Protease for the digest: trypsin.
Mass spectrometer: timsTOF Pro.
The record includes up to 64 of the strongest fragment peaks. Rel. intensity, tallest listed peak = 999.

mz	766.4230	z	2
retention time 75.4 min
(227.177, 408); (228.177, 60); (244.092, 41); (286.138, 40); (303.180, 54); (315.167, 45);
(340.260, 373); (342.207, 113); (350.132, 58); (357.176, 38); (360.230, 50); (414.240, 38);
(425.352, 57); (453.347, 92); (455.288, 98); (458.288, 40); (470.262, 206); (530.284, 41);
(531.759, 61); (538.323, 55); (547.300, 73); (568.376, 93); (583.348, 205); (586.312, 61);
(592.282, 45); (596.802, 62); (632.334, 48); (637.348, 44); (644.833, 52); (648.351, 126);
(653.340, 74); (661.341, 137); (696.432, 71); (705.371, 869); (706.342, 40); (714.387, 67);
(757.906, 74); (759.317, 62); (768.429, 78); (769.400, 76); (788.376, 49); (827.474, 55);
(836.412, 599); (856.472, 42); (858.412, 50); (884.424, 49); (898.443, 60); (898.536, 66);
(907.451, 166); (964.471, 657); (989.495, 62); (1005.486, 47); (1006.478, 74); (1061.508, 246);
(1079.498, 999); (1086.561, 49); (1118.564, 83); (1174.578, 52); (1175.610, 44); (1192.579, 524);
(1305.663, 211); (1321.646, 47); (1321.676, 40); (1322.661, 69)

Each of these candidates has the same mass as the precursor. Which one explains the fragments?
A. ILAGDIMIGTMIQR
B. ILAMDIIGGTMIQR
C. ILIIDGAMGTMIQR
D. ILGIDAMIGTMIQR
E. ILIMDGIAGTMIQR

The answer is C.

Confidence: 0.99
Annotation:
- 227.177: b2+
- 244.092: internal DGA
- 286.138: internal IDG
- 303.180: y2+
- 340.260: b3+
- 357.176: internal IDGA
- 425.352: a4+
- 453.347: b4+
- 455.288: internal LIID
- 530.284: y4-NH3+
- 547.300: y4+
- 568.376: b5+
- 596.802: y11++
- 644.833: y12-NH3++
- 648.351: y5+
- 653.340: y12++
- 696.432: b7+
- 705.371: y6+
- 757.906: precursor-NH3++
- 827.474: b8+
- 836.412: y7+
- 907.451: y8+
- 964.471: y9+
- 1079.498: y10+
- 1174.578: y11-H2O+
- 1192.579: y11+
- 1305.663: y12+